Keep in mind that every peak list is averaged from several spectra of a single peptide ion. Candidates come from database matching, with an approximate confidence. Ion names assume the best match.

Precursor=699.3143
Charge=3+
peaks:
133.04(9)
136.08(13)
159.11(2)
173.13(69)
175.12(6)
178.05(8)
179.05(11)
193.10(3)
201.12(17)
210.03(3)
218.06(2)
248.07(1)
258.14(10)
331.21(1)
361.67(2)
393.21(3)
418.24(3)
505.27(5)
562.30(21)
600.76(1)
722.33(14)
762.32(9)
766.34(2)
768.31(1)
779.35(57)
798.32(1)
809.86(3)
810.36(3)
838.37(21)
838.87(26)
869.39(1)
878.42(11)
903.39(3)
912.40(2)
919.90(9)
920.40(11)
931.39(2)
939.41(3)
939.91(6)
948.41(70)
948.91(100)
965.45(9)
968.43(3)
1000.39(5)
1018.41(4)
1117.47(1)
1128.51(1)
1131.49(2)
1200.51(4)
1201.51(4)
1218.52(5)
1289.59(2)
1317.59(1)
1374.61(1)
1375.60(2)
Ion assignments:
175.12 y1 +R
331.21 y3 +GV
418.24 y4 +S
505.27 y5 +S
562.30 y6 +G
722.33 y7 +C(+57.02)
361.67 y7^2
779.35 y8 +G
878.42 y9 +V
965.45 y10 +S
1128.51 y11 +Y
766.34 y14^2 +RSC(+57.02)
809.86 y15^2 +S
838.37 y16^2 +G
919.90 y17^2 +Y
948.41 y18^2 +G
201.12 b2 +SL
258.14 b3 +G
968.43 b9
1131.49 b10 +Y
1218.52 b11 +S
1317.59 b12 +V
1374.61 b13 +G
762.32 y8-NH3
939.41 y18-H2O^2
939.91 y18-NH3^2
1200.51 b11-H2O
600.76 b11-H2O^2
173.13 a2
1289.59 a12
218.06 internal-GC(+57.02)
248.07 internal-SC(+57.02)
133.04 immonium C(cam)
136.08 immonium Y
810.36 y15^2 13C
838.87 y16^2 13C
920.40 y17^2 13C
948.91 y18^2 13C
1201.51 b11-H2O 13C
1375.60 b13 13C
Leading candidate: SLGYGSRSC(+57.02)YSVGC(+57.02)GSSGVR
Certainty: very strong, 99%
Elemental formula: C84H134N28O31S2
Source protein: Keratin-associated protein 13-2 (KRTAP13-2, Q52LG2)
Location: 109-128

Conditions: Source species: Homo sapiens. Ion dissociation was performed by HCD.